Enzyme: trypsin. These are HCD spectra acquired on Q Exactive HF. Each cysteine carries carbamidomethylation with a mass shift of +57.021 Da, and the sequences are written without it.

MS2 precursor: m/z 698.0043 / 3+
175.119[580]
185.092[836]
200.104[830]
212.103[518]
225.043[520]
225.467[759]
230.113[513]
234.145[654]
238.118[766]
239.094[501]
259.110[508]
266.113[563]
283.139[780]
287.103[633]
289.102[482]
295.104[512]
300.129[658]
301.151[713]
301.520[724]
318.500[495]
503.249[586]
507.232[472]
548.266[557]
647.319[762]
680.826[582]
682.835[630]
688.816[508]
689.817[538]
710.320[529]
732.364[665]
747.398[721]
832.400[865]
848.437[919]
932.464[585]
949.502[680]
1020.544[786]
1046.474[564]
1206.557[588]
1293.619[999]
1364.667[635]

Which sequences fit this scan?
QTAQGNQASGEATTAKNEASK
Match confidence: 99%
Lower-ranked matches: none found

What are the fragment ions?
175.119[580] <?>
185.092[836] <?>
200.104[830] <int. AQ>
212.103[518] <b2-H2O>
225.043[520] <?>
225.467[759] <?>
230.113[513] <b2>
234.145[654] <y2>
238.118[766] <?>
239.094[501] <?>
259.110[508] <?>
266.113[563] <?>
283.139[780] <b3-H2O>
287.103[633] <?>
289.102[482] <?>
295.104[512] <?>
300.129[658] <int. QGN>
301.151[713] <b3>
301.520[724] <?>
318.500[495] <?>
503.249[586] <?>
507.232[472] <?>
548.266[557] <y5>
647.319[762] <y13^2+>
680.826[582] <?>
682.835[630] <y14^2+>
688.816[508] <?>
689.817[538] <?>
710.320[529] <b7-H2O>
732.364[665] <?>
747.398[721] <y7>
832.400[865] <y17^2+>
848.437[919] <y8>
932.464[585] <y9-NH3>
949.502[680] <y9>
1020.544[786] <y10>
1046.474[564] <?>
1206.557[588] <?>
1293.619[999] <y13>
1364.667[635] <y14>

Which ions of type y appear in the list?
y2, y5, y7, y8, y9, y10, y13, y14 and y17.